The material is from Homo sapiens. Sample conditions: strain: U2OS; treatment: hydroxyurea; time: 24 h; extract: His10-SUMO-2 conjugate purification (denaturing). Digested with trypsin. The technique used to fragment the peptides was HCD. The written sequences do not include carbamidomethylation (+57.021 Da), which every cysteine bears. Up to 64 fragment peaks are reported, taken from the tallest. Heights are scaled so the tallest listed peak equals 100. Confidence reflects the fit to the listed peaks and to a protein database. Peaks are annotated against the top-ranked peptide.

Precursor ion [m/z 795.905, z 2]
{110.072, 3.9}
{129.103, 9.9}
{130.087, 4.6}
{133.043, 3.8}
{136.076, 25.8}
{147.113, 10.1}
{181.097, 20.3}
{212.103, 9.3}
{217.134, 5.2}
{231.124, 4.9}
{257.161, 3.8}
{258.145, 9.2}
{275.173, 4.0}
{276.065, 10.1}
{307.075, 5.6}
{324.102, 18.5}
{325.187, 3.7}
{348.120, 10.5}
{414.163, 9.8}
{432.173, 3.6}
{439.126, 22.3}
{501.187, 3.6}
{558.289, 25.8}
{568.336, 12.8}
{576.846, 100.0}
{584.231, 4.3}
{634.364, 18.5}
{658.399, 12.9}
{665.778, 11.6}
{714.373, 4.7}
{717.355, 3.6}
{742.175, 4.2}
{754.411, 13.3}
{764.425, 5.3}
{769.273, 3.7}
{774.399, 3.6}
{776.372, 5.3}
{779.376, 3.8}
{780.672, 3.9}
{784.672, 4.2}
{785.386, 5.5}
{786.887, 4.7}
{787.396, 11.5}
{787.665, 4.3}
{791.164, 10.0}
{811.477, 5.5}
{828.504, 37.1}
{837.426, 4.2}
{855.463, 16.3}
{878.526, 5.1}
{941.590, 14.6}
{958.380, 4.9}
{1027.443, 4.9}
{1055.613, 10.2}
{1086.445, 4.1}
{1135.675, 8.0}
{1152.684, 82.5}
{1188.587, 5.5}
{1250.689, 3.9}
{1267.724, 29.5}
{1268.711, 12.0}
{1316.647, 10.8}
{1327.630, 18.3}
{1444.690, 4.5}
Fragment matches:
- 129.103: y1-H2O
- 130.087: y1-NH3
- 133.043: Imm-C(cam)
- 136.076: Imm-Y
- 147.113: y1
- 212.103: internal PN
- 257.161: y2-H2O
- 258.145: y2-NH3
- 275.173: y2
- 276.065: internal CD
- 324.102: b2
- 325.187: internal PNL
- 439.126: b3
- 568.336: y10-NH3^2
- 576.846: y10^2
- 634.364: y11^2
- 658.399: y5
- 714.373: y12^2
- 786.887: p-H2O^2
- 787.396: p-NH3^2
- 811.477: y7-NH3
- 828.504: y7
- 941.590: y8
- 1055.613: y9
- 1135.675: y10-NH3
- 1152.684: y10
- 1188.587: b10
- 1250.689: y11-NH3
- 1267.724: y11
- 1316.647: b11
- 1444.690: b12
Match: YCDPNLGLRVQQK
Probability: 0.99
Other possibilities: none
Formula: C68H111N21O21S
Intensity explained: 67%
Bond coverage: 10 of 12
Source protein: Tumor necrosis factor receptor superfamily member 5 (CD40, P25942)
Location: 82-94
Protein's organism: Homo sapiens
Neutral mass: 1589.795 Da